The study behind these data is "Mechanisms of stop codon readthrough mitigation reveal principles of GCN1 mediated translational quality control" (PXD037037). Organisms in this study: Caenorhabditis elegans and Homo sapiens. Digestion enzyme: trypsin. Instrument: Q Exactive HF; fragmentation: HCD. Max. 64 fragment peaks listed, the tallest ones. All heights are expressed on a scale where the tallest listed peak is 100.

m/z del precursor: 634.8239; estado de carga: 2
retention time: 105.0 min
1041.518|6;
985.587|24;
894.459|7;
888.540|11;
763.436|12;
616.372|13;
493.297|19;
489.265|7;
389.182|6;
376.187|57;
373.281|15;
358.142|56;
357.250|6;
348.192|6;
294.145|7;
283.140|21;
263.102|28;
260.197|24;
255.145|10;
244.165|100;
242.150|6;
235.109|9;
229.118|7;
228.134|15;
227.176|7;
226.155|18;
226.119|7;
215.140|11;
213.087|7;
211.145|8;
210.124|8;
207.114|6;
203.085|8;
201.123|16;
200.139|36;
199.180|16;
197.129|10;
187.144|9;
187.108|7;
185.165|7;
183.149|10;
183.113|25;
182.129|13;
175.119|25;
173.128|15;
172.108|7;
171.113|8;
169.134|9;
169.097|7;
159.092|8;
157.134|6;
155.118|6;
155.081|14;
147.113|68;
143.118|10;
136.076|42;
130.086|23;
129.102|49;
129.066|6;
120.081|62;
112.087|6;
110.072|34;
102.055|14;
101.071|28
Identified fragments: 244.165 is y2; 147.113 is y1; 120.081 is imm. F; 358.142 is b3-NH3; 129.102 is y1-H2O; 200.139 is a2; 101.071 is a1; 130.086 is y1-NH3; 226.155 is y2-H2O; 228.134 is b2; 616.372 is y6; 763.436 is y7; 210.124 is b2-H2O; 357.250 is y3; 1041.518 is y9
Match: QVM[Oxidation]MFSATLPK 0.75; QVMM[Oxidation]FSATLPK 0.25
The fragments leave the site open.
Protein: Spliceosome RNA helicase DDX39B homolog (hel-1, Q18212)
Residues: 219-229
Protein's organism: Caenorhabditis elegans
Neutral mass: 1267.633 Da